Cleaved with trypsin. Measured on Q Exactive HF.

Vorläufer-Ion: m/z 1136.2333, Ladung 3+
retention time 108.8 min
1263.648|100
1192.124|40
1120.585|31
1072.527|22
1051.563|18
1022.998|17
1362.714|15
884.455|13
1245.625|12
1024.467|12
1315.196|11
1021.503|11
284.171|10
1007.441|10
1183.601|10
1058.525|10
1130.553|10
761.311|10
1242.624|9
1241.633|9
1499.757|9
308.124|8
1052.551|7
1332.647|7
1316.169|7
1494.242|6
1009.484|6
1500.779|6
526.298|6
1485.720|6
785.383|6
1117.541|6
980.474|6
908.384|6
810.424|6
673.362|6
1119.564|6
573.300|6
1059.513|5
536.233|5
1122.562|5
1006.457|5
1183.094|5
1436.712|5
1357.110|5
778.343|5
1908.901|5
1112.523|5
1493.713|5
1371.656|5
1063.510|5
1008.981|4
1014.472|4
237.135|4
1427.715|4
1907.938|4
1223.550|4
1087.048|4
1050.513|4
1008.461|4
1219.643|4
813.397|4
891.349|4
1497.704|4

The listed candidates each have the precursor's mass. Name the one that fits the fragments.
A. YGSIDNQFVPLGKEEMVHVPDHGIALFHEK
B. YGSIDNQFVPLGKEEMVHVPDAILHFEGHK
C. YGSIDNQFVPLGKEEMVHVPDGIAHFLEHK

Answer: C
In terms of matched b and y ions, the counts are 18 for A, 18 for B and 20 for C.

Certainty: secure, 99%
Fragment annotation: int VH 237.135 | y2 284.171 | b3 308.124 | y4 526.298 | b5 536.233 | y5 673.362 | b7-NH3 761.311 | b7 778.343 | y6 810.424 | b8-NH3 908.384 | b9-H2O 1006.457 | b9-NH3 1007.441 | b18-NH3(2+) 1014.472 | b18(2+) 1022.998 | b9 1024.467 | y9 1051.563 | y18(2+) 1058.525 | b19-H2O(2+) 1063.510 | b19(2+) 1072.527 | y19(2+) 1087.048 | b20-NH3(2+) 1112.523 | precursor-NH3(3+) 1130.553 | y21-H2O(2+) 1183.094 | y21-NH3(2+) 1183.601 | y21(2+) 1192.124 | y22(2+) 1241.633 | y11-H2O 1245.625 | y11 1263.648 | y23(2+) 1315.196 | y12 1362.714 | y25-NH3(2+) 1427.715 | y13 1499.757 | b17 1907.938